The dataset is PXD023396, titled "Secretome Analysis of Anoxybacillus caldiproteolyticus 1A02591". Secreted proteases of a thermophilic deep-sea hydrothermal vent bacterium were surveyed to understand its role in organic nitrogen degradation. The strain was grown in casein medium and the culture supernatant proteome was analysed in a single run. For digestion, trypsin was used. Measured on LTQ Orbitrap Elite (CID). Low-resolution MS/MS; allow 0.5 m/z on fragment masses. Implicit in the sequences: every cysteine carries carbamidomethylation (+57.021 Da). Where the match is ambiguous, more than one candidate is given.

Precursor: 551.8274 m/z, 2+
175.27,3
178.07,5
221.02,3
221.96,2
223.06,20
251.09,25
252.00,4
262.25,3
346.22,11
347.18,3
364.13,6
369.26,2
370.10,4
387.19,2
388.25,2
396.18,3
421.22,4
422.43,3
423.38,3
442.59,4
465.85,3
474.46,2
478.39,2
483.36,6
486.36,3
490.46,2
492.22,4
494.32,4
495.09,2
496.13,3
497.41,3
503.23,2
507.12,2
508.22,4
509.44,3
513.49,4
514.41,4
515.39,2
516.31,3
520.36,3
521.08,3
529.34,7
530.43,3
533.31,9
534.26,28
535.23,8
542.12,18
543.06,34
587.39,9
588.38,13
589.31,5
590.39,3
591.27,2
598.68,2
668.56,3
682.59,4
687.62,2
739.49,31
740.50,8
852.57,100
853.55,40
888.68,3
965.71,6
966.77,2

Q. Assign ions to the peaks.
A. y1+ = 175.27, y3+ = 387.19, y6+ = 682.59, y7+ = 739.49, y8+ = 852.57, y9+ = 965.71, b2+ = 251.09, b4+ = 421.22, b5+ = 478.39, b3-H2O+ = 346.22, a2+ = 223.06, p-H2O++ = 543.06, y7+ iso1 = 740.50, y8+ iso1 = 853.55, y9+ iso1 = 966.77

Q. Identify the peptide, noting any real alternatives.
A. HIIGGTHVIR
Est. probability: 0.99
Other candidates: none